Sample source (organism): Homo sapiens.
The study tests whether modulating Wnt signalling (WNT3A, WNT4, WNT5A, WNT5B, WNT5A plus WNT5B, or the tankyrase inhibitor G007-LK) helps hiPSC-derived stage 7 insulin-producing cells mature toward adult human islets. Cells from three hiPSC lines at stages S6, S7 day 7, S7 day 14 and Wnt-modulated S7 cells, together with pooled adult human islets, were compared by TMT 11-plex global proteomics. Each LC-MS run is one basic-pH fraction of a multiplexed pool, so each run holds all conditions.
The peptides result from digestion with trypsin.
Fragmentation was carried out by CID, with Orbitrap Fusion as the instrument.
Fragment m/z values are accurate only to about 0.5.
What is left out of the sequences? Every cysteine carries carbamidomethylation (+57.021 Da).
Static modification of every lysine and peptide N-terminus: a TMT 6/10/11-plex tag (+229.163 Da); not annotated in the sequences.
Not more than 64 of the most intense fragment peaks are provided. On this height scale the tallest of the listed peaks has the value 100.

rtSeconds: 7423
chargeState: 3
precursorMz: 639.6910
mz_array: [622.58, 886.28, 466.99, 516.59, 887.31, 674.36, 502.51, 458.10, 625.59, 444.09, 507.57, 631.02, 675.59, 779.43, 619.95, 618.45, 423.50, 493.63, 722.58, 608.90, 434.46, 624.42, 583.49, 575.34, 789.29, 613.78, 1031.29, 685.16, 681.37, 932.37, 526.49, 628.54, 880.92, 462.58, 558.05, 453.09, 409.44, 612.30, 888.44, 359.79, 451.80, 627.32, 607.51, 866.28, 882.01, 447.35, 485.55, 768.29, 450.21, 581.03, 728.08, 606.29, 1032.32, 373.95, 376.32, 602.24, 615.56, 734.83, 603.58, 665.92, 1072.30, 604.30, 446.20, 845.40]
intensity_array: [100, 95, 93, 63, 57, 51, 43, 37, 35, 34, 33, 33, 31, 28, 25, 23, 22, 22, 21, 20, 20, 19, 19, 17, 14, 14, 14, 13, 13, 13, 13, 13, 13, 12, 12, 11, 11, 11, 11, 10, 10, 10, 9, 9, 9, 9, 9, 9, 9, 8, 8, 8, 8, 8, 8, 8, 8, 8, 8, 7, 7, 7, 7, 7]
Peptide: RCTVVSVPDSLLWR
Confidence in the match: 99%
Elemental formula: C82[13C]4H142N23[15N]O23S
Monoisotopic mass: 1916.0505 Da
Mass error: +0.4 ppm
Intensity explained: 45%
Backbone bonds with an ion: 7 of 13
Protein: BTB/POZ domain-containing protein KCTD12 (KCTD12, Q96CX2)
Observed mass: 1916.051 Da
Residues the ladder does not order: R1-V5, L12-R14
Matched peaks:
y7++ 444.09
b6++ 466.99
y8++ 493.63
b7++ 516.59
b9++ 622.58
b10++ 665.92
y5 674.36
b11++ 722.58
y6 789.29
b5 845.40
y7 886.28
y7 isotope 887.31
b6 932.37
b7 1031.29
b7 isotope 1032.32
y9 1072.30